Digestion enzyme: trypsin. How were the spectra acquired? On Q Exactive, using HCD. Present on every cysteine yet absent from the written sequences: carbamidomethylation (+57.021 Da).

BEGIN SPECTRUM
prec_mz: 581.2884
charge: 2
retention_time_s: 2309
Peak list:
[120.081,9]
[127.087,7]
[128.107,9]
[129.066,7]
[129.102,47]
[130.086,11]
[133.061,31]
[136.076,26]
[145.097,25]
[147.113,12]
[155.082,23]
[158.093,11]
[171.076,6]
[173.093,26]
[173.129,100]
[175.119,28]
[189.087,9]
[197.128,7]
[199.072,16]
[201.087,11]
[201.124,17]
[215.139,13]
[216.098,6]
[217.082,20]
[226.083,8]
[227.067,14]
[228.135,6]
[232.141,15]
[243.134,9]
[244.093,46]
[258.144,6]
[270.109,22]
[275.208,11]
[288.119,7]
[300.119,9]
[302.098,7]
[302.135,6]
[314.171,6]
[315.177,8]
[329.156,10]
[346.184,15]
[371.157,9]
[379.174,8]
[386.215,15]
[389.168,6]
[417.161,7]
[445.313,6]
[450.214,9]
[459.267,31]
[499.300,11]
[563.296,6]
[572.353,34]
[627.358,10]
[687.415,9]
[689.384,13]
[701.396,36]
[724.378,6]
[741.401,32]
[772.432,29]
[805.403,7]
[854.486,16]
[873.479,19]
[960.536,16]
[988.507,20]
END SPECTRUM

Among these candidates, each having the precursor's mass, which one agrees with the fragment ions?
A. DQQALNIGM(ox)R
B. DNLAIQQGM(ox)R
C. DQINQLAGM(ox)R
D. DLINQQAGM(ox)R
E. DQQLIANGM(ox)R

Option C. Matched fragment ions of the b and y series: 3 for A, 2 for B, 7 for C, 3 for D and 3 for E.

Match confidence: 99%
Ions assigned: 158.093 is y1-NH3; 175.119 is y1; 216.098 is a2; 226.083 is b2-H2O; 227.067 is b2-NH3; 244.093 is b2; 315.177 is y3-CH4SO; 346.184 is y6^2; 379.174 is y3; 386.215 is y4-CH4SO; 450.214 is y4; 499.300 is y5-CH4SO; 563.296 is y5; 627.358 is y6-CH4SO; 741.401 is y7-CH4SO; 805.403 is y7; 854.486 is y8-CH4SO
Probably co-isolated: ATDTAEIINGR/2 at m/z 580.80, with 173.093 is b2; 232.141 is y2; 288.119 is b3; 389.168 is b4; 459.267 is y4; 572.353 is y5; 701.396 is y6; 772.432 is y7; 873.479 is y8; 988.507 is y9